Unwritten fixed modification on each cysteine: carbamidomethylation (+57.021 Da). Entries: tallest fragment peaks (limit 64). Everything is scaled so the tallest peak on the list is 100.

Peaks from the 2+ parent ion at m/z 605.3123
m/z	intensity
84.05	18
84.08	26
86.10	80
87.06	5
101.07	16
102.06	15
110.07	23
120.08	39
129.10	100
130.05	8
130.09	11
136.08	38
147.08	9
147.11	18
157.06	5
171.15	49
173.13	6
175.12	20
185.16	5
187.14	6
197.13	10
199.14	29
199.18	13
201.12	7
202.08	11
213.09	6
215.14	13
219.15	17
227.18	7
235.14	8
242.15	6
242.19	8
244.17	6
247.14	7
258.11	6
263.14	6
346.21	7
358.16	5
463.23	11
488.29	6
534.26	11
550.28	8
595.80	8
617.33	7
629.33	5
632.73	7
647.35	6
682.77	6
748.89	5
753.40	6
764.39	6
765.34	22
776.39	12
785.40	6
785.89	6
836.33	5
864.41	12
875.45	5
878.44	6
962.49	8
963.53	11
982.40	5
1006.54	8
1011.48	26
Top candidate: VVFVTEQMEK 90%
Mods: none; Elemental formula: C54H88N12O17S; Precursor mass error: -0.9 ppm; Cleavages seen: 4 of 9; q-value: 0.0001; Protein's organism: Nasonia vitripennis; Precursor neutral mass: 1208.610 Da
Fragment assignments: 84.05 -> E-H2O immonium, 84.08 -> K-NH3 immonium, 101.07 -> Q immonium, 102.06 -> E immonium, 120.08 -> F immonium, 129.10 -> y_1-H2O, 130.09 -> y_1-NH3, 147.11 -> y_1, 171.15 -> a_2, 199.14 -> b_2, 346.21 -> b_3, 765.34 -> y_6, 864.41 -> y_7, 1011.48 -> y_8
Probable second peptide in the scan: LKLDEIHSVELAGGSSR (3+, m/z 604.33): 175.12 -> y_1, 242.19 -> b_2, 463.23 -> y_5, 534.26 -> y_6, 647.35 -> y_7, 776.39 -> y_8, 962.49 -> y_10

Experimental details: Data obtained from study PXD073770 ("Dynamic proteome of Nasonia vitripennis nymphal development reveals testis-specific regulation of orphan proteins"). Species: Nasonia vitripennis. Digestion was done with trypsin. Instrument | Q Exactive HF.